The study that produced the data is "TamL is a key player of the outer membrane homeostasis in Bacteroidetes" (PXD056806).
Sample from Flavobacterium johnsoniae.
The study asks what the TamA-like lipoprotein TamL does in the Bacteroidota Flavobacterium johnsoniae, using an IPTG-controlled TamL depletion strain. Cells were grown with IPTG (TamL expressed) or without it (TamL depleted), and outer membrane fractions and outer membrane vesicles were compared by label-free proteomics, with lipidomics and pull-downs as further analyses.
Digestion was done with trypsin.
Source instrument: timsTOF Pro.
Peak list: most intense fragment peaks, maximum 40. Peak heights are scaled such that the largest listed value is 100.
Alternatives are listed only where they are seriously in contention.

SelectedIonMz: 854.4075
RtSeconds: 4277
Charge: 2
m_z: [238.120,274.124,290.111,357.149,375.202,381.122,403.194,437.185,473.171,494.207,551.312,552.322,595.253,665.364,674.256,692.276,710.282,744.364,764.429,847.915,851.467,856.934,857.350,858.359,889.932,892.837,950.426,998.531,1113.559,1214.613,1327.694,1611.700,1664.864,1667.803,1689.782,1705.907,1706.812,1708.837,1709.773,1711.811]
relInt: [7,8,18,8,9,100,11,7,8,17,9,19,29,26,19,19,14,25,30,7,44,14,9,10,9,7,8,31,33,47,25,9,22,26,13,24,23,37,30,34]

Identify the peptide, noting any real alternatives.
GYC(cam)ITDFSVNYQIK, very high

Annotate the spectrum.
{"b3": 381.122, "y10": 1214.613, "y7": 851.467, "y9": 1113.559, "y8": 998.531, "y6": 764.429, "b5": 595.253, "y5": 665.364, "y12²⁺": 744.364, "y11": 1327.694, "b6-H2O": 692.276, "b4": 494.207, "b6": 710.282, "y4": 551.312, "b7": 857.350, "internal-C(cam)I": 274.124, "internal-YC(cam)I": 437.185}